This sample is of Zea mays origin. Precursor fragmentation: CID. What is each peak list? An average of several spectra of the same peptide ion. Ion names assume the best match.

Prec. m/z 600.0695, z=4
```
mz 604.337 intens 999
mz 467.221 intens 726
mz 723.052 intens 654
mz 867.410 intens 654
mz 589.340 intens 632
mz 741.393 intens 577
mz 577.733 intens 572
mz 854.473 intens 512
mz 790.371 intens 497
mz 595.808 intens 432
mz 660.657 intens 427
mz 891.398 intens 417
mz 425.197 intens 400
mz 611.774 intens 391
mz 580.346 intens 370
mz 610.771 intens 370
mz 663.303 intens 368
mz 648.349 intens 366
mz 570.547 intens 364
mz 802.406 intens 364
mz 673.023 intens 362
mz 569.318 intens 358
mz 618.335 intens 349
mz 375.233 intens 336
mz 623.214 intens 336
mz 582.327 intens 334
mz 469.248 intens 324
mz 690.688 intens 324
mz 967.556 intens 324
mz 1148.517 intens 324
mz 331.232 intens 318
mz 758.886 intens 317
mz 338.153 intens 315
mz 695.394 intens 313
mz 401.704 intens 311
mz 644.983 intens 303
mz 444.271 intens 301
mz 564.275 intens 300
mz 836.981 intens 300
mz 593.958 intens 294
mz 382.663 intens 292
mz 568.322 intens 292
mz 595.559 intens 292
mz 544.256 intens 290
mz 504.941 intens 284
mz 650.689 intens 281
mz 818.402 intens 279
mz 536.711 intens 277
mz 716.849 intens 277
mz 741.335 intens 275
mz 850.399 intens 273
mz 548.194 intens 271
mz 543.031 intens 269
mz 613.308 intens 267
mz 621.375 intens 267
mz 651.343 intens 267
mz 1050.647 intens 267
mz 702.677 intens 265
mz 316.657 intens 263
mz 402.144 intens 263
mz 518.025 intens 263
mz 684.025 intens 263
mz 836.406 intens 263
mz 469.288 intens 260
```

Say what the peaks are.
604.337 [y5]; 467.221 [b4]; 723.052 [y19+++]; 867.410 [b8]; 589.340 [y10++]; 741.393 [y6]; 854.473 [y7]; 595.808 [prec-NH3++++]; 660.657 [b17+++]; 425.197 [b8-H2O++]; 580.346 [y10-H2O++]; 610.771 [b11++]; 967.556 [y8]; 331.232 [y3]; 595.559 [prec-H2O++++]; 544.256 [b10-H2O++]; 850.399 [b8-NH3]; 651.343 [b6]

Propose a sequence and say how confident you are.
{"TEVHLATN[Deamidated]HTDPLILHWSLAK": 0.99}

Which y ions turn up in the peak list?
y3, y5, y6, y7, y8, y10 and y19.

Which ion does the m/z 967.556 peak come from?
m/z 967.556, ion y8, the last 8 residues (ILHWSLAK), charge 1+.

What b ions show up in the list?
b4, b6, b8, b11 and b17.

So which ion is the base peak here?
Assignment for m/z 604.337: y5, i.e. the last 5 residues (WSLAK), charge 1+.